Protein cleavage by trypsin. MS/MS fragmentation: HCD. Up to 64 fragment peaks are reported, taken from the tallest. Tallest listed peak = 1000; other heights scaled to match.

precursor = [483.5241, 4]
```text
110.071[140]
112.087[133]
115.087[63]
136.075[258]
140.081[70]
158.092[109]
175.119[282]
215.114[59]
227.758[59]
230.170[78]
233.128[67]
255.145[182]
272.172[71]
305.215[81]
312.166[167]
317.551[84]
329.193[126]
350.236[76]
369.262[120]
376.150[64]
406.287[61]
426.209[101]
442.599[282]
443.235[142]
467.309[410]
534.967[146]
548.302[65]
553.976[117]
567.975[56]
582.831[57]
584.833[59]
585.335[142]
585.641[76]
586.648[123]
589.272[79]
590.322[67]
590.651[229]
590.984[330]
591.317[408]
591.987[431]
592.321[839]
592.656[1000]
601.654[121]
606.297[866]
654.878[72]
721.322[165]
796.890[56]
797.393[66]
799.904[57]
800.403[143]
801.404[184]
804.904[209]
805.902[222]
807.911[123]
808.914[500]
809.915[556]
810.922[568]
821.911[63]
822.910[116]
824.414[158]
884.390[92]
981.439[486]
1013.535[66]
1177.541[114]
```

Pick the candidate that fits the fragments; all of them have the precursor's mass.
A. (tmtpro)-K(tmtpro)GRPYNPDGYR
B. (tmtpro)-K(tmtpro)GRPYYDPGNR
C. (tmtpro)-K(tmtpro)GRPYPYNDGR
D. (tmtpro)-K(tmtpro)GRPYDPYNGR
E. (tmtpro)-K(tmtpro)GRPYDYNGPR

E
A count of matched b and y ions gives 6 for A, 8 for B, 6 for C, 8 for D and 13 for E.

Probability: 99%
Interpreted peaks: 175.119 (y1), 272.172 (y2), 329.193 (y3), 443.235 (y4), 606.297 (y5), 721.322 (y6), 884.390 (y7), 981.439 (y8), 369.262 (b1(2+)), 317.551 (b3(3+)), 442.599 (b6(3+)), 534.967 (b8(3+)), 553.976 (b9(3+)), 158.092 (y1-NH3), 255.145 (y2-NH3), 312.166 (y3-NH3), 426.209 (y4-NH3), 589.272 (y5-NH3), 1177.541 (y10-NH3), 467.309 (b3-NH3(2+)), 654.878 (b6-NH3(2+)), 376.150 (internal PYD), 112.087 (R-NH3 immonium), 136.075 (Y immonium), 305.215 (cleaved tag)